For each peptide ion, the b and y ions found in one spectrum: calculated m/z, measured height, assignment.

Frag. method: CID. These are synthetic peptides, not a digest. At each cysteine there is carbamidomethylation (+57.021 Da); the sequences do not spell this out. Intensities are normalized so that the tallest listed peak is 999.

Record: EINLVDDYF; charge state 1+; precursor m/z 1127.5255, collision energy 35
357.1768[20] [b3]
470.2609[50] [b4]
569.3293[150] [b5]
658.2719[30] [y5]
684.3563[50] [b6]
771.3560[40] [y6]
799.3832[160] [b7]
885.3989[80] [y7]
962.4465[999] [b8]

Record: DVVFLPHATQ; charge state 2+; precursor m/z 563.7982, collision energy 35
215.1026[290] [b2]
248.1241[10] [y2]
314.1711[380] [b3]
407.2163[40] [y7^2]
456.2201[20] [y4]
456.7505[809] [y8^2]
461.2395[280] [b4]
553.2729[659] [y5]
574.3235[250] [b5]
666.3569[509] [y6]
671.3763[10] [b6]
813.4254[999] [y7]
879.4723[20] [b8]
912.4938[400] [y8]
980.5200[110] [b9]

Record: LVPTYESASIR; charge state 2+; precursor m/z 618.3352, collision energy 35
213.1598[20] [b2]
512.2589[999] [y9^2]
662.3468[10] [y6]
1023.5106[120] [y9]

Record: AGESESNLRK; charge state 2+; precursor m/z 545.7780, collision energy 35
258.1085[140] [b3]
303.2139[100] [y2]
309.1901[90] [y5^2]
345.1405[70] [b4]
373.7114[60] [y6^2]
416.2980[190] [y3]
417.2274[999] [y7^2]
472.7253[569] [b9^2]
474.1831[150] [b5]
481.7487[490] [y8^2]
510.2594[849] [y9^2]
530.3409[450] [y4]
561.2151[50] [b6]
617.3729[989] [y5]
675.2580[20] [b7]
746.4155[330] [y6]
788.3421[40] [b8]
833.4476[420] [y7]
944.4432[300] [b9]
962.4902[210] [y8]

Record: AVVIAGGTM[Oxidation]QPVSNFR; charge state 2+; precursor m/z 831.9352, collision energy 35
270.1812[70] [b3]
322.1874[90] [y2]
383.2653[120] [b4]
436.2303[170] [y3]
454.3024[190] [b5]
511.3239[100] [b6]
523.2623[589] [y4]
568.3453[60] [b7]
605.2877[30] [y11^2]
622.3307[30] [y5]
640.8062[200] [y12^2]
669.3930[70] [b8]
697.3483[400] [y13^2]
719.3835[949] [y6]
746.8824[230] [y14^2]
816.4284[170] [b9]
847.4421[370] [y7]
944.4870[609] [b10]
994.4775[230] [y8]
1041.5398[20] [b11]
1095.5251[180] [y9]
1140.6082[470] [b12]
1152.5466[360] [y10]
1209.5681[999] [y11]
1227.6401[140] [b13]
1280.6052[370] [y12]
1341.6831[120] [b14]
1393.6892[60] [y13]
1488.7516[90] [b15]

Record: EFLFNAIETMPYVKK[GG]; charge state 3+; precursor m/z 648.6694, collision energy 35
261.1557[60] [y1]
277.1183[20] [b2]
326.1949[10] [y4^2]
374.7213[509] [y5^2]
389.2507[120] [y2]
390.2024[30] [b3]
440.2415[80] [y6^2]
488.3191[60] [y3]
490.7653[30] [y7^2]
537.2708[10] [b4]
555.2866[210] [y8^2]
611.8287[190] [y9^2]
704.3687[859] [y11^2]
722.3508[20] [b6]
748.4352[999] [y5]
777.9029[579] [y12^2]
834.4449[350] [y13^2]
835.4349[80] [b7]
842.4262[20] [b14^2]
879.4757[40] [y6]
964.4775[20] [b8]
980.5234[30] [y7]
1065.5251[70] [b9]
1109.5659[20] [y8]
1196.5657[20] [b10]

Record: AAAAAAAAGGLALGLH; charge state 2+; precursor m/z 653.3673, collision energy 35
214.1186[20] [b3]
269.1608[60] [y2]
285.1557[60] [b4]
326.1823[410] [y3]
356.1928[120] [b5]
369.2189[20] [y8^2]
427.2299[230] [b6]
439.2664[410] [y4]
440.2560[140] [y10^2]
498.2671[360] [b7]
510.3035[430] [y5]
511.2931[190] [y12^2]
546.8116[70] [y13^2]
569.3042[649] [b8]
582.3302[80] [y14^2]
617.8488[50] [y15^2]
623.3875[210] [y6]
626.3256[519] [b9]
680.4090[480] [y7]
683.3471[150] [b10]
737.4304[999] [y8]
796.4312[360] [b11]
808.4676[470] [y9]
867.4683[470] [b12]
879.5047[380] [y10]
950.5418[220] [y11]
980.5524[519] [b13]
1021.5789[90] [y12]
1037.5739[60] [b14]
1092.6160[10] [y13]
1150.6578[90] [b15]

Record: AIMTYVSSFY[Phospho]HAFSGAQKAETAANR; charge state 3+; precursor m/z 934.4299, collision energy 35
360.1990[10] [y3]
417.2166[60] [b4]
431.2361[70] [y4]
494.7621[20] [y9^2]
530.2807[30] [y10^2]
532.2838[60] [y5]
558.7914[30] [y11^2]
580.2800[40] [b5]
602.3074[60] [y12^2]
661.3264[140] [y6]
675.8417[80] [y13^2]
679.3484[60] [b6]
690.7883[10] [b11^2]
711.3602[20] [y14^2]
732.3635[150] [y7]
766.3804[20] [b7]
779.8896[90] [y15^2]
799.8411[10] [b13^2]
853.4124[10] [b8]
860.4584[70] [y8]
871.8679[30] [b15^2]
901.4045[270] [y16^2]
907.3864[40] [b16^2]
971.4157[20] [b17^2]
974.9387[150] [y17^2]
988.5170[40] [y9]
1000.4808[20] [b9]
1018.4547[300] [y18^2]
1035.4631[30] [b18^2]
1059.5542[10] [y10]
1061.9707[999] [y19^2]
1070.9817[20] [b19^2]
1111.5050[539] [y20^2]
1116.5756[20] [y11]
1135.5031[40] [b20^2]
1193.0366[310] [y21^2]
1203.6077[40] [y12]
1243.5105[200] [b10]
1309.0807[170] [y23^2]
1350.6760[20] [y13]
1380.5695[10] [b11]
1421.7131[20] [y14]
1451.6066[10] [b12]
1598.6749[20] [b13]

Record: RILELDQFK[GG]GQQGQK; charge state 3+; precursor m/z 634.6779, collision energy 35
270.1924[20] [b2]
275.1714[20] [y2]
332.1928[210] [y3]
370.7187[30] [b6^2]
383.2765[170] [b3]
434.7480[50] [b7^2]
444.2383[240] [y7^2]
460.2514[140] [y4]
508.2822[40] [b8^2]
512.3191[300] [b4]
517.7725[400] [y8^2]
581.8018[160] [y9^2]
588.3100[90] [y5]
625.4032[490] [b5]
629.3511[30] [b9^2]
645.3315[999] [y6]
695.8573[90] [y11^2]
721.8912[90] [b11^2]
740.4301[659] [b6]
760.3786[40] [y12^2]
785.9205[130] [b12^2]
814.4312[50] [b13^2]
816.9207[10] [y13^2]
868.4887[490] [b7]
873.4626[20] [y14^2]
878.4604[240] [b14^2]
887.4694[360] [y7]
1015.5571[390] [b8]
1034.5377[60] [y8]

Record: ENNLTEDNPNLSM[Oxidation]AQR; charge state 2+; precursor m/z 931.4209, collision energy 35
303.1775[30] [y2]
358.1357[45] [b3]
374.2146[106] [y3]
471.2198[76] [b4]
521.2501[197] [y4]
572.2675[61] [b5]
608.2820[999] [y5]
696.3146[61] [y12^2]
701.3101[76] [b6]
721.3661[257] [y6]
752.8566[61] [y13^2]
809.8781[166] [y14^2]
816.3370[182] [b7]
835.4091[106] [y7]
866.8996[30] [y15^2]
1027.4327[30] [b9]
1046.5048[651] [y9]
1141.4756[61] [b10]
1161.5317[575] [y10]
1254.5597[318] [b11]
1290.5743[454] [y11]
1341.5917[61] [b12]
1391.6219[530] [y12]
1488.6271[45] [b13]
1504.7061[61] [y13]
1559.6642[30] [b14]
1687.7228[91] [b15]

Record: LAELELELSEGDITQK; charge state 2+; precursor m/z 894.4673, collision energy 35
275.1714[31] [y2]
314.1711[78] [b3]
376.2191[375] [y3]
427.2551[78] [b4]
439.2167[16] [y8^2]
489.3031[125] [y4]
556.2977[281] [b5]
604.3301[187] [y5]
661.3515[468] [y6]
669.3818[375] [b6]
737.8854[47] [y13^2]
790.3941[359] [y7]
798.4244[952] [b7]
802.4067[31] [y14^2]
877.4261[687] [y8]
911.5084[687] [b8]
990.5102[312] [y9]
998.5405[999] [b9]
1119.5529[250] [y10]
1127.5830[437] [b10]
1184.6045[234] [b11]
1232.6368[187] [y11]
1299.6315[265] [b12]
1361.6794[78] [y12]
1412.7156[952] [b13]
1474.7635[31] [y13]
1513.7632[125] [b14]
1641.8218[62] [b15]

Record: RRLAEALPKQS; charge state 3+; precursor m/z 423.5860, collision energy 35
234.1084[30] [y2]
313.6903[30] [b5^2]
349.2088[20] [b6^2]
405.7509[230] [b7^2]
454.2773[40] [b8^2]
459.2562[20] [y4]
518.3247[999] [b9^2]
582.3540[10] [b10^2]
810.4944[10] [b7]

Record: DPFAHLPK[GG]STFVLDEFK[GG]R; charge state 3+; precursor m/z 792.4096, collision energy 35
360.1554[83] [b3]
417.2568[111] [y2]
431.1925[111] [b4]
461.2431[55] [y6^2]
510.7667[55] [b8^2]
510.7773[55] [y7^2]
554.2827[55] [b9^2]
564.3253[333] [y3]
568.2514[111] [b5]
584.3115[83] [y8^2]
604.8066[111] [b10^2]
634.8353[83] [y9^2]
678.3408[388] [b11^2]
681.3355[500] [b6]
693.3679[472] [y4]
727.8750[444] [b12^2]
778.3882[139] [b7]
784.4170[166] [b13^2]
808.3948[971] [y5]
841.9305[222] [b14^2]
847.9467[500] [y12^2]
904.4887[222] [y13^2]
906.4518[222] [b15^2]
921.4789[999] [y6]
973.0181[361] [y14^2]
979.9860[83] [b16^2]
1008.5367[194] [y15^2]
1020.5261[527] [b8]
1082.0709[55] [y16^2]
1101.0549[139] [b17^2]
1107.5582[55] [b9]
1167.6157[139] [y8]
1208.6058[28] [b10]
1355.6954[55] [y10]